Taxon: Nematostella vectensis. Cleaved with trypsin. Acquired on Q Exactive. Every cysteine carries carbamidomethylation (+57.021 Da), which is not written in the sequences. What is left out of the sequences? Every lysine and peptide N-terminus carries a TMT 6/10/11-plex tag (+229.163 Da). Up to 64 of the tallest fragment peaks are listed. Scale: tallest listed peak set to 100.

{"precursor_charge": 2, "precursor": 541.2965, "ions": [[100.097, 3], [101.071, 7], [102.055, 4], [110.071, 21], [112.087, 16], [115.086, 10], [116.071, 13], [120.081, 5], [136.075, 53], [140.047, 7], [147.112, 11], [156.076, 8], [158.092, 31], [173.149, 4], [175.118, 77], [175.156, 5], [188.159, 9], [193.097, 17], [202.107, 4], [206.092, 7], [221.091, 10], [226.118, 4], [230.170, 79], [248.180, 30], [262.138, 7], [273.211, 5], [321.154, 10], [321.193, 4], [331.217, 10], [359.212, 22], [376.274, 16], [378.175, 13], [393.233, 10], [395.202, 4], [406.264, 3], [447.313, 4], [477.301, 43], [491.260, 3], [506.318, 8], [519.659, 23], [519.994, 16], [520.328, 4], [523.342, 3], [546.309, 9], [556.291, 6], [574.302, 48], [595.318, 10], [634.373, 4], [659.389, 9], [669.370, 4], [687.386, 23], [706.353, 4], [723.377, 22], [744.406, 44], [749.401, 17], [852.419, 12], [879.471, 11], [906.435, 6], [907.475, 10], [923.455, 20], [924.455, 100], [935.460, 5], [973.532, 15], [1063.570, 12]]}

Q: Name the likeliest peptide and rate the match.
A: EQSIGYR
Reliability: very strong, 99%

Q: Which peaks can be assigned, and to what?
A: y1 (175.12), y3 (395.20), y5 (595.32), y6 (723.38), b1 (359.21), b3 (574.30), b4 (687.39), b5 (744.41), b6 (907.48), y1-NH3 (158.09), y2-NH3 (321.15), y3-NH3 (378.18), y4-NH3 (491.26), y6-NH3 (706.35), b3-H2O (556.29), b4-H2O (669.37), a1 (331.22), a3 (546.31), a4 (659.39), a6 (879.47), Q immonium (101.07), E immonium (102.06), R-NH3 immonium (112.09), Y immonium (136.08), tag ion (230.17)

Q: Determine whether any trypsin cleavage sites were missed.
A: None.

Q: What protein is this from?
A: ER membrane protein complex subunit 1 (NEMVEDRAFT_v1g234273, A7RNR6), residues 402 to 408.

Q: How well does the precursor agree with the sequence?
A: The theoretical value, m/z 541.2956, yields a relative error of +1.6 ppm.

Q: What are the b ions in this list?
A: b1, b3, b4, b5 and b6.